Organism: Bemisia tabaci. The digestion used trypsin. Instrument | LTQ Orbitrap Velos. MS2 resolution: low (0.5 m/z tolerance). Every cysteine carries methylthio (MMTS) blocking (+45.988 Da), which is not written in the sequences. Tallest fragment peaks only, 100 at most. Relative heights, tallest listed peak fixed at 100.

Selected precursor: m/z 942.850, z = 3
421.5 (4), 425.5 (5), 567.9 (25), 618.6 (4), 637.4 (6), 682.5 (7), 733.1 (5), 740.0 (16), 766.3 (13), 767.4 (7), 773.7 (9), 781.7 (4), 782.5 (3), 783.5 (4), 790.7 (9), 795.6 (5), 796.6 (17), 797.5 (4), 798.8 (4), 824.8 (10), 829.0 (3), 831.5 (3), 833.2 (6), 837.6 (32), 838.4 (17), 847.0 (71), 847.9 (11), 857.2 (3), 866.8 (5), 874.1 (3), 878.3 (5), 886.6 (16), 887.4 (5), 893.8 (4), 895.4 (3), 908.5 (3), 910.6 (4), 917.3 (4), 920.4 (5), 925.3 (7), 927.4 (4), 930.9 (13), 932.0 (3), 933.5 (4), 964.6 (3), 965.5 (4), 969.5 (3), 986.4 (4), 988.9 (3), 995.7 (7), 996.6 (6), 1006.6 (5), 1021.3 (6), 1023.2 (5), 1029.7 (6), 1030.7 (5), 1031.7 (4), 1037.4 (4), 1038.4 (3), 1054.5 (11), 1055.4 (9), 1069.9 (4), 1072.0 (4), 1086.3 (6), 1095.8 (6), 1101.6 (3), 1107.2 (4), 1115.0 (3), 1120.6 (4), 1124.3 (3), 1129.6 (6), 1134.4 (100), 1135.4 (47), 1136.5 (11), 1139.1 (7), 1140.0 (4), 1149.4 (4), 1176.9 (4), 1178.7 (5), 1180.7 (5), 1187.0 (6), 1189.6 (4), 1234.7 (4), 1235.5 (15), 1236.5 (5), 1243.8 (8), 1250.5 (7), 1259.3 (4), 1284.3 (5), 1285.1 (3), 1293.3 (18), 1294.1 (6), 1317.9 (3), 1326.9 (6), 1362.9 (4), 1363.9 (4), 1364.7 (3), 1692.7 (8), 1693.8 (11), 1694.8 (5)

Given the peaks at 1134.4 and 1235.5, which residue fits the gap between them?
With a residue mass of 101.0, threonine (T) matches the gap of 101.1.

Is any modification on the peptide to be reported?
Negative.

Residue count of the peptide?
Residues: 25.

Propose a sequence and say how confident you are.
1) LQVLDSLERPVLDLTPVTAESEFVR: confident

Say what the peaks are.
567.9 y10++, 637.4 y5+, 682.5 b12++, 740.0 b13++, 766.3 y6+, 767.4 y6+ isotope, 796.6 b14++, 847.0 b15++, 886.6 b16-H2O++ or y16++, 895.4 b16++, 1029.7 y18++, 1054.5 b9+, 1055.4 b9+ isotope, 1129.6 y20++, 1134.4 y10+, 1135.4 y10+ isotope, 1139.1 b21++, 1187.0 y21++, 1235.5 y11+, 1236.5 y11+ isotope, 1250.5 b11+, 1293.3 y23++, 1692.7 b15+, 1693.8 b15+ isotope

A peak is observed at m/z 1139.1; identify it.
The peak at m/z 1139.1 is b21++: the first 21 residues (LQVLDSLERPVLDLTPVTAES), charge 2+.

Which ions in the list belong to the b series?
b9, b11, b12, b13, b14, b15, b16 and b21.

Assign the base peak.
At m/z 1134.4 the ion is y10+, which denotes the last 10 residues (PVTAESEFVR), charge 1+.